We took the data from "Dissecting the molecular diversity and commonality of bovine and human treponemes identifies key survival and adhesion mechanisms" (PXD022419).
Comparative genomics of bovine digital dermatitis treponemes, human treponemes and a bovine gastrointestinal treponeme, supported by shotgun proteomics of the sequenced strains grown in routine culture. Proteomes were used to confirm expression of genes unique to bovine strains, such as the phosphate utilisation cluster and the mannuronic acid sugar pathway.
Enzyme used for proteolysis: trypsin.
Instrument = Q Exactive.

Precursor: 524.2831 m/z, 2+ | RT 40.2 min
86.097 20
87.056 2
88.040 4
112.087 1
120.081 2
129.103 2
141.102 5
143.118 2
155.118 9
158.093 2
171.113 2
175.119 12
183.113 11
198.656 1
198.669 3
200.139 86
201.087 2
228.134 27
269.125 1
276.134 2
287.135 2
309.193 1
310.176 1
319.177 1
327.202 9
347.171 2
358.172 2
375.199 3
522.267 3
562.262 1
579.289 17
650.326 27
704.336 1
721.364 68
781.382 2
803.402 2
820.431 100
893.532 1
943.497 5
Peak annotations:
mz,ion
175.12,y1 +R
375.20,y3 +AE
522.27,y4 +F
579.29,y5 +G
650.33,y6 +A
721.36,y7 +A
820.43,y8 +V
228.13,b2 +NI
327.20,b3 +V
158.09,y1-NH3
287.14,y2-NH3
358.17,y3-NH3
562.26,y5-NH3
704.34,y7-NH3
803.40,y8-NH3
309.19,b3-H2O
310.18,b3-NH3
87.06,a1
200.14,a2
143.12,internal-VA-CO
171.11,internal-VA
201.09,internal-AE
276.13,internal-AGF
347.17,internal-AAGF
86.10,Imm-L/I
112.09,Imm-R-NH3
120.08,Imm-F
Rank 1: NIVAAGFAER [99%]
Elemental formula: C46H74N14O14 | Share of listed intensity explained: 90% | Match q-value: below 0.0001 | Protein: S-adenosylmethionine synthase (metK, A0A0B7GQP7) | Neutral mass: 1046.552 Da